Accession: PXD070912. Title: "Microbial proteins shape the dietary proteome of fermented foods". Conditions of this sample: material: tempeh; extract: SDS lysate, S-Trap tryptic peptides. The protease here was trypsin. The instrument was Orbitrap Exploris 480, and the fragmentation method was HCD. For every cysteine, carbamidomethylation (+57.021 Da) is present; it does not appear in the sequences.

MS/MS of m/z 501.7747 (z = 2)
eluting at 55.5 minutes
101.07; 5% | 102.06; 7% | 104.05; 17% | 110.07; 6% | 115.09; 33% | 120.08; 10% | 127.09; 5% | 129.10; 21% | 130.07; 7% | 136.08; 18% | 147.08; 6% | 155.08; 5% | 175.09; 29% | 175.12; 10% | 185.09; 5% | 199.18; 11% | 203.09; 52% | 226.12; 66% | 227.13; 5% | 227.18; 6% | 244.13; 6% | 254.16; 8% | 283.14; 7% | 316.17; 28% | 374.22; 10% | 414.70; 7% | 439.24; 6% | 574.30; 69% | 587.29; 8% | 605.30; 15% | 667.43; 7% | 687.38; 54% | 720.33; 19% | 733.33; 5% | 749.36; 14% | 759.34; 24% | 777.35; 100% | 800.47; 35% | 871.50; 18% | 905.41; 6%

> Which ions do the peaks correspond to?
y(1) +R = 175.12 | y(3) +AQ = 374.22 | y(5) +AE = 574.30 | y(6) +L = 687.38 | y(7) +L = 800.47 | y(8) +A = 871.50 | b(2) +MA = 203.09 | b(3) +L = 316.17 | a(2) = 175.09 | LL-CO internal = 199.18 | LL internal = 227.18 | imm. Q = 101.07 | imm. E = 102.06 | imm. M = 104.05

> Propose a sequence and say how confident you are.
{"MALLAEAQR": "99%"}

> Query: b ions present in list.
b2 and b3.

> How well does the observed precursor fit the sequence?
The m/z should be 501.7737 in theory, so the error is +2.0 ppm.

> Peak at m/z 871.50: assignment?
The m/z 871.50 peak is y(8), meaning the last 8 residues (ALLAEAQR), charge 1+.